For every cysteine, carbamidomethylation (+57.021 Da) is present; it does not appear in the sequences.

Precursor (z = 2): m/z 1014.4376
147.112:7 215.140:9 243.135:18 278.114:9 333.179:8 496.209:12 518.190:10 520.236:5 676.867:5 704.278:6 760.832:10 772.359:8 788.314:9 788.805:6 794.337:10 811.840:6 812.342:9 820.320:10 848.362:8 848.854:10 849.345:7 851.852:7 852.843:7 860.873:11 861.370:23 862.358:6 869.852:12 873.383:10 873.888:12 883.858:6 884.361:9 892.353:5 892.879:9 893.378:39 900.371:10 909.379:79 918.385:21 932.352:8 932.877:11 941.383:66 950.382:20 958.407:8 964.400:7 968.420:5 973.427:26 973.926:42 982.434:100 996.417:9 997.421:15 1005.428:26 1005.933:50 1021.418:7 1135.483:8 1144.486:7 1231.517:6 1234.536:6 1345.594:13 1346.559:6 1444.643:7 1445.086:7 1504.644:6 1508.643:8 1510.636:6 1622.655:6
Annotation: none
Candidate sequences: no reliable match
Measured neutral mass: 2026.861 Da

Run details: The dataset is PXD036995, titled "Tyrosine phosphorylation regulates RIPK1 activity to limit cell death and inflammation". Biological source: Homo sapiens. Conditions of this sample: strain: HEK293T; material: cells; genotype: overexpression of Flag-tagged human RIPK1; treatment: anti-Flag pull-down of Flag-RIPK1; extract: anti-Flag immunoprecipitate, in-gel tryptic digest. Proteolysis: trypsin. Instrument and fragmentation method: Orbitrap Fusion, HCD.